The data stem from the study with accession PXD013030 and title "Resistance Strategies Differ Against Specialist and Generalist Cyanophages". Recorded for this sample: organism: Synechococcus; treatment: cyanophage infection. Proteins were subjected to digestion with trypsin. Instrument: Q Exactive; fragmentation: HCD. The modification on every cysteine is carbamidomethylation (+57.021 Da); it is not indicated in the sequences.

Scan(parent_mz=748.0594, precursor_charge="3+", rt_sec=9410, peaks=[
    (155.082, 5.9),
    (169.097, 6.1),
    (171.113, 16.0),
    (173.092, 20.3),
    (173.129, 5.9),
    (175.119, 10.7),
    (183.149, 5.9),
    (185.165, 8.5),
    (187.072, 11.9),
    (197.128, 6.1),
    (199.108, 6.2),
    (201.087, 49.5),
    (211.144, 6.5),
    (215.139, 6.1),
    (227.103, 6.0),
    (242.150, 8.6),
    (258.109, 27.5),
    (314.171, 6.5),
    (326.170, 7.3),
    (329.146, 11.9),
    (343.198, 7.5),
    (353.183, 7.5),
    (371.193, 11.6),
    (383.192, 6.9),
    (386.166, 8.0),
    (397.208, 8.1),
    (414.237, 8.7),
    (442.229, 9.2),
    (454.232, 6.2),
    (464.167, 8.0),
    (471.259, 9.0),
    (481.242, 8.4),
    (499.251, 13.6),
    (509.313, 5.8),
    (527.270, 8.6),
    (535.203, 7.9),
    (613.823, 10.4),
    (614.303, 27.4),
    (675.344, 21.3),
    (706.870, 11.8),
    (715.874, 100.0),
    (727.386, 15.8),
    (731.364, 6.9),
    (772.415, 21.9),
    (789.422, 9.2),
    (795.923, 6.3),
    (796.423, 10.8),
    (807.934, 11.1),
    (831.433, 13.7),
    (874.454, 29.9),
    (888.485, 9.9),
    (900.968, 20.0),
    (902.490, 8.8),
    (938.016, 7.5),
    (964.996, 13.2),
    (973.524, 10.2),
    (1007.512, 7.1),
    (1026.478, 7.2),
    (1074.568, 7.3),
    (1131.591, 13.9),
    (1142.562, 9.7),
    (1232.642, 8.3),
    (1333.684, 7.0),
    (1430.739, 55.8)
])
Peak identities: 715.874 [y13^2+], 1430.739 [y13], 201.087 [b2], 874.454 [y7], 258.109 [int AGE], 614.303 [y5], 772.415 [y14^2+], 173.092 [a2], 900.968 [y17^2+], 171.113 [int LG], 727.386 [y6], 1131.591 [y10], 499.251 [b6], 964.996 [y19^2+], 187.072 [int GE], 329.146 [int AGEA], 706.870 [y13-18^2+], 371.193 [b4], 807.934 [y15^2+], 175.119 [y1], 973.524 [y8], 442.229 [b5], 471.259 [a6], 414.237 [a5], 242.150 [int LGA], 527.270 [y4], 481.242 [b6-18], 1232.642 [y11], 343.198 [a4], 353.183 [b4-18], 1074.568 [y9], 1333.684 [y12], 211.144 [int LP], 314.171 [b3], 199.108 [int PT], 183.149 [int LP-28]
Putative peptide: AELGAGEALPTTGTVFLSTHNR
Confidence: fairly high
Other contenders: none
PTMs: none
Formula: C97H156N28O33
Error: +7.8 ppm
Cleavages seen: 18 of 21
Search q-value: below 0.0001
Order taken from the database: A1-E2, T19-N21